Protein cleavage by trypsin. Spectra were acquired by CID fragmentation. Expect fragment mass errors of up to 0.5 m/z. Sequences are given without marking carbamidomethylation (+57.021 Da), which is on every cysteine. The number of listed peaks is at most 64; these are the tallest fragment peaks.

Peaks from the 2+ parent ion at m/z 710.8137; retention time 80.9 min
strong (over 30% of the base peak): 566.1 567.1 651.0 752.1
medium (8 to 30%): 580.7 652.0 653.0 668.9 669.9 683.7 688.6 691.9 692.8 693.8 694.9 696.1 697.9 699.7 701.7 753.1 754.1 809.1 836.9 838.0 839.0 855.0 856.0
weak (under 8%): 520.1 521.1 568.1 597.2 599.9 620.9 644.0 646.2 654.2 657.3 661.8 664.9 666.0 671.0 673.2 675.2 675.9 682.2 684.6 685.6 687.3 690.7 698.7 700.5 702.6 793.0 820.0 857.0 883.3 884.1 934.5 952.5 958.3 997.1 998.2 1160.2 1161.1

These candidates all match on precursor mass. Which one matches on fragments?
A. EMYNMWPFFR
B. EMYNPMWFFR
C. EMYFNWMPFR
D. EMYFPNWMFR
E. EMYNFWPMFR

Pick A, EMYNMWPFFR. Matched b and y fragment ions: 10 for A, 6 for B, 5 for C, 5 for D and 6 for E.

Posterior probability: 0.99
What each peak is: 520.1 b4-H2O, 566.1 y4, 567.1 y4+i, 580.7 y8^2, 651.0 b5-H2O, 668.9 b5, 701.7 parent-H2O^2, 752.1 y5, 836.9 b6-H2O, 855.0 b6, 856.0 b6+i, 883.3 y6